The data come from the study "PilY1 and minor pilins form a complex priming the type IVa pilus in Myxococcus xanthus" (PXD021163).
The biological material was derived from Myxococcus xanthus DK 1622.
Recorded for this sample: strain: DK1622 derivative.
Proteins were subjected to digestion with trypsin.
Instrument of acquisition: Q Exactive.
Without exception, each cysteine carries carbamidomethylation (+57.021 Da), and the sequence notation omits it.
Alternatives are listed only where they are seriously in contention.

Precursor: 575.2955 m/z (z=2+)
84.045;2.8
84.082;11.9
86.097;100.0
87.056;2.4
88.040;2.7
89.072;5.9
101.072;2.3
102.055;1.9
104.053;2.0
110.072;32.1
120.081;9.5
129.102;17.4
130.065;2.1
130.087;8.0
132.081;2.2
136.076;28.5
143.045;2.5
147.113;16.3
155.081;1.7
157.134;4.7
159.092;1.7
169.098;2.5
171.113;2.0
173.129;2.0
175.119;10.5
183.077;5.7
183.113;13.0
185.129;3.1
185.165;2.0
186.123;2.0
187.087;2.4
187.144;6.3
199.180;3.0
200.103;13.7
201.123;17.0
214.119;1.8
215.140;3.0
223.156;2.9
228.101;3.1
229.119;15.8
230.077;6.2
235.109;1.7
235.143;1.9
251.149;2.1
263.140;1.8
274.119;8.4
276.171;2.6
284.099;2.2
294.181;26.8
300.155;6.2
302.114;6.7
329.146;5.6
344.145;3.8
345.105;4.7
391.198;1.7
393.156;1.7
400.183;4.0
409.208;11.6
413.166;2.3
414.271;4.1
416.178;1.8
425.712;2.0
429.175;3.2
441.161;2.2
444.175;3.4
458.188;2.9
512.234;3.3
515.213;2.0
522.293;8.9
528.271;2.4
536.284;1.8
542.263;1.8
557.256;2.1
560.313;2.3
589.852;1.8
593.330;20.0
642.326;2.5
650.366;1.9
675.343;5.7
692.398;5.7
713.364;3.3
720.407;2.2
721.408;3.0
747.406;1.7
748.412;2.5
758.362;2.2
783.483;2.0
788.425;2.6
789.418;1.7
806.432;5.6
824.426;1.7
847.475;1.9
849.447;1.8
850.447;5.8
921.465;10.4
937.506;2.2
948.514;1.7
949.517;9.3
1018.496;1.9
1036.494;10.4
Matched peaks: y1 +K 147.113, y2 +F 294.181, y3 +D 409.208, y4 +L 522.293, y5 +A 593.330, y6 +V 692.398, y8 +DN 921.465, y9 +D 1036.494, b2 +LD 229.119, b3 +D 344.145, b4 +N 458.188, b5 +V 557.256, y1-H2O 129.102, y1-NH3 130.087, y2-H2O 276.171, y3-H2O 391.198, y7-H2O 788.425, y7-NH3 789.418, b4-NH3 441.161, a2 201.123, internal AL-CO 157.134, internal VA 171.113, internal AL 185.129, internal NV-CO 186.123, internal NV 214.119, internal DN 230.077, internal ALD 300.155, internal DNV 329.146, internal DDN 345.105, internal DNVA 400.183, internal DDNV 444.175, imm. K-NH3 84.082, imm. L/I 86.097, imm. N 87.056, imm. D 88.040, imm. F 120.081
Proposed sequence: LDDNVALDFK
Confidence: 0.99
Runners-up: none found
Modified residues: none; Theoretical neutral mass: 1148.5714 Da; Precursor error: +4.4 ppm; Matched intensity: 57%; Protein: Conserved domain protein (MXAN_1193, Q1DD21); Neutral mass: 1148.576 Da; Residues whose order the peaks leave open: none
Likely interfering peptide: AQVEALFVDR [z=2] - y1 175.119, b2 200.103, y4 536.284, y6 720.407, y7 849.447, y8 948.514